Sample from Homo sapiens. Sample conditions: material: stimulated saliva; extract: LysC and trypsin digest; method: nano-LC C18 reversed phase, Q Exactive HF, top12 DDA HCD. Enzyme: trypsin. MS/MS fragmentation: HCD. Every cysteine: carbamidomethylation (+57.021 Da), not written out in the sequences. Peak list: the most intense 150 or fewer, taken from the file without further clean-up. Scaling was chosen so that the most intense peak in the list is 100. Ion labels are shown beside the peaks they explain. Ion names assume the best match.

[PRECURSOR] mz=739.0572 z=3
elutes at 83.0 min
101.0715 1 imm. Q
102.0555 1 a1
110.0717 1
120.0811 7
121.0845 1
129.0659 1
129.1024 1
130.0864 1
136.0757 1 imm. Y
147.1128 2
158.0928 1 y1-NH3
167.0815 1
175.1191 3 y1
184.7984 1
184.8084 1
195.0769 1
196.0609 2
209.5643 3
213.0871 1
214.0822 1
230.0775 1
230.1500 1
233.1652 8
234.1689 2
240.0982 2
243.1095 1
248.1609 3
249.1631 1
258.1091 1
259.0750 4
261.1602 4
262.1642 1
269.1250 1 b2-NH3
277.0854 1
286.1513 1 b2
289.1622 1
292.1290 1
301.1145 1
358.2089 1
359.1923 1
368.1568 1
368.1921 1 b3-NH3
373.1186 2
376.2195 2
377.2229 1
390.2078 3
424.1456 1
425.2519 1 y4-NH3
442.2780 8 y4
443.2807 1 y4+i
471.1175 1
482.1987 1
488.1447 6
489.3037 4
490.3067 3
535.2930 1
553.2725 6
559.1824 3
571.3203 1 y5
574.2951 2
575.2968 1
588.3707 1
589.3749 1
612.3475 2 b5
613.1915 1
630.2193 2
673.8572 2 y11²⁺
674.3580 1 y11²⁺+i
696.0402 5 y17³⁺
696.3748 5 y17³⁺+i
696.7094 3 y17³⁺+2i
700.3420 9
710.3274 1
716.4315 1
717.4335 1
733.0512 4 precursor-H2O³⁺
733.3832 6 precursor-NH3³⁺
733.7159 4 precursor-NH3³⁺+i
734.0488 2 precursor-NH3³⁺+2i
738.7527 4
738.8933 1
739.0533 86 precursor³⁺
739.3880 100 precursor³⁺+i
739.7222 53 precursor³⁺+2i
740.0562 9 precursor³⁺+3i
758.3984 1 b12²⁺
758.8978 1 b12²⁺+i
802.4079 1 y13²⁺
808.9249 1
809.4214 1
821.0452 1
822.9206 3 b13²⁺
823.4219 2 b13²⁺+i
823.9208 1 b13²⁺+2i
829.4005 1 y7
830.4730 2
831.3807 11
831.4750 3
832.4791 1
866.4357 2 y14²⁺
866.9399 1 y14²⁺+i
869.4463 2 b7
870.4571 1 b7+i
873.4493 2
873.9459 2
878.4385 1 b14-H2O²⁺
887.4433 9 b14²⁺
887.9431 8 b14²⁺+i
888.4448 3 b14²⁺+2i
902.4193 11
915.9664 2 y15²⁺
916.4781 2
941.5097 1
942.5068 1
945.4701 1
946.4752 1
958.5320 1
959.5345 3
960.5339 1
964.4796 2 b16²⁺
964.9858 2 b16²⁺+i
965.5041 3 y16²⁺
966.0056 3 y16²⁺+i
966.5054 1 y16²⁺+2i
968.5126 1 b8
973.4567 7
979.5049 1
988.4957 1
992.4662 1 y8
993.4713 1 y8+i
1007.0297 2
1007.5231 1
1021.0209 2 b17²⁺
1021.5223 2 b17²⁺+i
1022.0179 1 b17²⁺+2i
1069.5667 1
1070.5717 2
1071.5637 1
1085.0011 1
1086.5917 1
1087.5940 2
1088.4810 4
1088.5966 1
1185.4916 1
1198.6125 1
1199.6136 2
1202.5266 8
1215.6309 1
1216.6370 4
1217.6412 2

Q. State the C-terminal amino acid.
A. Arginine [R].

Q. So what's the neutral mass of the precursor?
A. Subtract 1.00728 from the m/z and multiply the result by 3: 2214.150 Da.

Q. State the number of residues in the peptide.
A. A total of 18 residues.

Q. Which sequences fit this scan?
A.
  ERVVQQEVVRYEEEPGLR	confident